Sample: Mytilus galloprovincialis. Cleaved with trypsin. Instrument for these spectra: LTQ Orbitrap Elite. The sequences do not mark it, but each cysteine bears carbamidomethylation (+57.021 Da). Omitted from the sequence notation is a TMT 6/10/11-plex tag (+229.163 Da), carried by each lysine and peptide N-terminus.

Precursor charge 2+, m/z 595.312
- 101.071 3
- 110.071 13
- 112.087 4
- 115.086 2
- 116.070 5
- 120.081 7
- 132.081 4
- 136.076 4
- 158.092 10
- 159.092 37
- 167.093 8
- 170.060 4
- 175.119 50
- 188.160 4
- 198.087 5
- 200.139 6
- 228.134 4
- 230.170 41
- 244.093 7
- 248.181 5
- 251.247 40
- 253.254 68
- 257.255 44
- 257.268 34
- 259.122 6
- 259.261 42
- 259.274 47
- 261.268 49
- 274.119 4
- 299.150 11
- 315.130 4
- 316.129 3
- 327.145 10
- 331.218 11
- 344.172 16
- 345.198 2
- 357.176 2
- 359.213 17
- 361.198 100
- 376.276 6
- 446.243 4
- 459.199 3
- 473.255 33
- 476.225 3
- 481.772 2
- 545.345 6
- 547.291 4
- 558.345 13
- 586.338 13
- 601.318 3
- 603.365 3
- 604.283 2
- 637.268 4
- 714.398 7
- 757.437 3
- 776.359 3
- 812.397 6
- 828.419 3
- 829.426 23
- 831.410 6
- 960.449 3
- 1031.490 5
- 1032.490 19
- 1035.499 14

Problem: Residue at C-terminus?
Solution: That is arginine (R).

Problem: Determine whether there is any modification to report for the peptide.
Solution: No.

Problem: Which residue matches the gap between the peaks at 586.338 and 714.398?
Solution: The two peaks differ by 128.060; this matches glutamine (Q), residue mass 128.059.

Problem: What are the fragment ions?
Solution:
y1 175.12
y2 361.20
y3 476.23
y4 604.28
y6 831.41
b1 359.21
b2 473.26
b3 586.34
b4 714.40
b5 829.43
y1-NH3 158.09
y2-NH3 344.17
y3-NH3 459.20
b5-NH3 812.40
a1 331.22
a3 558.35
internal IQD 357.18
immonium Q 101.07
immonium R-NH3 112.09
immonium W 159.09
tag ion 230.17

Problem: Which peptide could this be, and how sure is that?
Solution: ENIQDWR
ID confidence: 0.99

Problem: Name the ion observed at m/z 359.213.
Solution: The m/z 359.213 peak is b1, meaning the first residue (E), charge 1+.